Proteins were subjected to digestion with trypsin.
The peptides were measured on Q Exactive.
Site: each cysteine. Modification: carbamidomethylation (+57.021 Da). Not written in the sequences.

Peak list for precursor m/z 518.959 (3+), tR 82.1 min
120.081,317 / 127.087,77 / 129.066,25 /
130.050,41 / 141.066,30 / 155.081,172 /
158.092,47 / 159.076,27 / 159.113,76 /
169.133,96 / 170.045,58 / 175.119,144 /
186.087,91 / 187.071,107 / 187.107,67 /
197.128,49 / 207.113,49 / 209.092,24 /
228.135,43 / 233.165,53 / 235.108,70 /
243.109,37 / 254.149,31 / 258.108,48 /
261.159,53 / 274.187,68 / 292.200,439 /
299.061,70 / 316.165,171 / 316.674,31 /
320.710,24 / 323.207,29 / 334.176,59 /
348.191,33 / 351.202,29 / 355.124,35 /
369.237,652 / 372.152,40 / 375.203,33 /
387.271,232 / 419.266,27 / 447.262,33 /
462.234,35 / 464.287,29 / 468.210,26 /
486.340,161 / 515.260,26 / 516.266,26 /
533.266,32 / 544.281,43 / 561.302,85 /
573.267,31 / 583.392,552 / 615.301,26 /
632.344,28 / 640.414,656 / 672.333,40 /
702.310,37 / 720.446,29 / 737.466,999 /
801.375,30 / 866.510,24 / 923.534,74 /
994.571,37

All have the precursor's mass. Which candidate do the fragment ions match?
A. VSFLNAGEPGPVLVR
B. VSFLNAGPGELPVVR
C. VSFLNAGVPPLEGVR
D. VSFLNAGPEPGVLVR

(A)

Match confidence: confident, 99%
Fragment ions: Imm-F at 120.08, internal PG-CO at 127.09, internal AG at 129.07, internal PG at 155.08, y1-NH3 at 158.09, internal GE-CO at 159.08, a2 at 159.11, internal PV-CO at 169.13, y1 at 175.12, internal NA at 186.09, internal GE at 187.07, b2 at 187.11, internal PV at 197.13, internal SF-CO at 207.11, internal LN at 228.14, internal FL-CO at 233.17, internal SF at 235.11, internal NAG at 243.11, internal GPV at 254.15, internal AGE at 258.11, internal FL at 261.16, y2 at 274.19, y5^2 at 292.20, b3-H2O at 316.17, y6^2 at 320.71, b3 at 334.18, internal SFL at 348.19, internal PGPV at 351.20, y7^2 at 369.24, internal NAGE at 372.15, internal FLN at 375.20, y3 at 387.27, a4 at 419.27, b4 at 447.26, internal SFLN at 462.23, internal PGPVL at 464.29, y4 at 486.34, b5-NH3 at 544.28, b5 at 561.30, y5 at 583.39, b6 at 632.34, y6 at 640.41, b7-NH3 at 672.33, y7-NH3 at 720.45, y7 at 737.47, b8-NH3 at 801.38, y8 at 866.51, y9 at 923.53, y10 at 994.57